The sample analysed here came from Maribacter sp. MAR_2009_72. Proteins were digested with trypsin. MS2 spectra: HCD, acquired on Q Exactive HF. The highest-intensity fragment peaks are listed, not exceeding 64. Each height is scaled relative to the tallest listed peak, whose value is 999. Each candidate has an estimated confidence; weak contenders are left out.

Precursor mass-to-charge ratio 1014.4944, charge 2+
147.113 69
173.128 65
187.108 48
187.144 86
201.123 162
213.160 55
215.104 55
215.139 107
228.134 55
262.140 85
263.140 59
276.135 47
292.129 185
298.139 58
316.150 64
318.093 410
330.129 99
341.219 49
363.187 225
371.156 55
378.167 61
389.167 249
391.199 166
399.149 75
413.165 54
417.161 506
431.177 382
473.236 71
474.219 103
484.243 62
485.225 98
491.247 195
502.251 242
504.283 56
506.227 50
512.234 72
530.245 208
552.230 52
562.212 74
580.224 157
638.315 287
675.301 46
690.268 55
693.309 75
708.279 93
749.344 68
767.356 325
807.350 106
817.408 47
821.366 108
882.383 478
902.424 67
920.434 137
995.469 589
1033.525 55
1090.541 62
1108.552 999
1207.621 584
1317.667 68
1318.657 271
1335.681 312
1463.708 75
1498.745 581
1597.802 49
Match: ISDDVYQVLLDEFQTDK, probability 99%
Mods: none
Molecular formula: C90H138N20O33
Matched intensity: 87%
Backbone bonds with an ion: 15 of 16
Precursor neutral mass: 2026.974 Da
Ions assigned: 147.113: y1; 262.140: y2; 363.187: y3; 491.247: y4; 638.315: y5; 767.356: y6; 882.383: y7; 995.469: y8; 1108.552: y9; 1207.621: y10; 1335.681: y11; 1498.745: y12; 1597.802: y13; 201.123: b2; 316.150: b3; 431.177: b4; 530.245: b5; 693.309: b6; 821.366: b7; 920.434: b8; 1033.525: b9; 473.236: y4-H2O; 474.219: y4-NH3; 749.344: y6-H2O; 1090.541: y9-H2O; 1317.667: y11-H2O; 1318.657: y11-NH3; 298.139: b3-H2O; 413.165: b4-H2O; 512.234: b5-H2O; 675.301: b6-H2O; 902.424: b8-H2O; 173.128: a2; 502.251: a5; 187.108: int DV-CO; 213.160: int VL; 215.104: int DV; 228.134: int QV; 263.140: int VY; 276.135: int FQ; 292.129: int YQ; 318.093: int SDD; 330.129: int DDV; 341.219: int QVL; 378.167: int DVY; 391.199: int VYQ; 417.161: int SDDV; 504.283: int YQVL; 506.227: int DVYQ